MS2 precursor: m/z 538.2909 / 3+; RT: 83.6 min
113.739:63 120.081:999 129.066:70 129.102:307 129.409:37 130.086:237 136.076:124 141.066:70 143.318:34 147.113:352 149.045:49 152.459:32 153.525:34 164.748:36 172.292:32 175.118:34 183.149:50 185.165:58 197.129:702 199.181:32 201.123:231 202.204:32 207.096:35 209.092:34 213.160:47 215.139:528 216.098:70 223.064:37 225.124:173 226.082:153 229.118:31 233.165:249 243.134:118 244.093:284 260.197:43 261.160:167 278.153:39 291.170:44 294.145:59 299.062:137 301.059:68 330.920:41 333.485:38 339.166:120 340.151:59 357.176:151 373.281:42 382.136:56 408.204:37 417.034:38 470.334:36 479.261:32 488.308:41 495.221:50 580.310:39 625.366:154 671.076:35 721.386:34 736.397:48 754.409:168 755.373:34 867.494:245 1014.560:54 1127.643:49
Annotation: [(147.113, "y1+"), (260.197, "y2+"), (373.281, "y3+"), (488.308, "y4+"), (625.366, "y5+"), (754.409, "y6+"), (867.494, "y7+"), (1014.560, "y8+"), (1127.643, "y9+"), (243.134, "b2+"), (357.176, "b3+"), (129.102, "y1-H2O+"), (130.086, "y1-NH3+"), (736.397, "y6-H2O+"), (225.124, "b2-H2O+"), (339.166, "b3-H2O+"), (340.151, "b3-NH3+"), (215.139, "a2+"), (201.123, "DL-CO internal"), (216.098, "NE-CO internal"), (226.082, "NE-H2O internal"), (229.118, "DL internal"), (233.165, "LF-CO internal"), (244.093, "NE internal"), (261.160, "LF internal"), (382.136, "EHD internal"), (479.261, "HDLL internal"), (495.221, "LEHD internal"), (120.081, "F immonium")]
Match: ELNELFLEHDLLK, probability 0.99
Error: +0.0 ppm | Explained intensity: 69% | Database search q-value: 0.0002 | Order not fixed by the main ion series: E1-L2

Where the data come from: Peptides were produced with trypsin as the protease. For these measurements the instrument was Q Exactive.